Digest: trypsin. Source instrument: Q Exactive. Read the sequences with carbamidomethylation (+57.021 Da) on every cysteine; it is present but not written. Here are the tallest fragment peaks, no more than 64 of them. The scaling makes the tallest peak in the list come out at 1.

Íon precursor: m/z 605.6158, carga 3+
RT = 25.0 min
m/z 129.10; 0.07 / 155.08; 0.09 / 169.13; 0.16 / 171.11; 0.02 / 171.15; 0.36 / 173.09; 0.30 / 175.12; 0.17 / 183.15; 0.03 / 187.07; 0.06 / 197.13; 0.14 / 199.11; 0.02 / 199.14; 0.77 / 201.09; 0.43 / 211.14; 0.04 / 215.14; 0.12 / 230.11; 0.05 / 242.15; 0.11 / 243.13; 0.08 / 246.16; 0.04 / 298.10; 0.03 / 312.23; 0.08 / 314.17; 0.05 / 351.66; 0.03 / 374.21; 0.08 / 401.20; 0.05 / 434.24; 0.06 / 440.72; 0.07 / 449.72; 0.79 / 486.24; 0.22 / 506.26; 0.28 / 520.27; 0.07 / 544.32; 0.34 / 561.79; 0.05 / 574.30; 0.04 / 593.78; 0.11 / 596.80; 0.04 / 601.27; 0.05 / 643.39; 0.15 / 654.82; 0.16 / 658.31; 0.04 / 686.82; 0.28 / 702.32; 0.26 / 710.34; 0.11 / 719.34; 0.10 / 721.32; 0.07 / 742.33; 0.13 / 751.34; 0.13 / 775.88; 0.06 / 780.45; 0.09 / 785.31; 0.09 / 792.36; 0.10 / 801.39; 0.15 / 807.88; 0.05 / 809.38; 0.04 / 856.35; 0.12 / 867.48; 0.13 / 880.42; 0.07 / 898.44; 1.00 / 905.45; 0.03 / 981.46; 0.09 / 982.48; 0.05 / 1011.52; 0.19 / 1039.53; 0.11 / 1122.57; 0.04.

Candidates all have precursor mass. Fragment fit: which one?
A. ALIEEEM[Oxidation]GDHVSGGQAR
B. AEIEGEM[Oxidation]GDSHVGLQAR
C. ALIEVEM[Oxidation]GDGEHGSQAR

Option: B; peptide: AEIEGEM[Oxidation]GDSHVGLQAR.

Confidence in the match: 99%
Interpreted peaks: a2 (173.09) | y1 (175.12) | b2 (201.09) | y2 (246.16) | b3 (314.17) | y3 (374.21) | y8²⁺ (434.24) | y10²⁺ (520.27) | y5 (544.32) | y11-CH4SO²⁺ (561.79) | y11²⁺ (593.78) | y6 (643.39) | y13-CH4SO²⁺ (654.82) | y12²⁺ (658.31) | y13²⁺ (686.82) | y14-CH4SO²⁺ (719.34) | b14²⁺ (721.32) | y14-H2O²⁺ (742.33) | y14²⁺ (751.34) | y15-CH4SO²⁺ (775.88) | y7 (780.45) | y15²⁺ (807.88) | y8 (867.48) | y10 (1039.53) | y11-CH4SO (1122.57)
Likely also present: VVLPVTDHSSR [z=2] - b2 (199.14) | b3 (312.23) | y4 (486.24) | y5 (601.27) | y6 (702.32) | y7 (801.39) | y8 (898.44) | y9 (1011.52)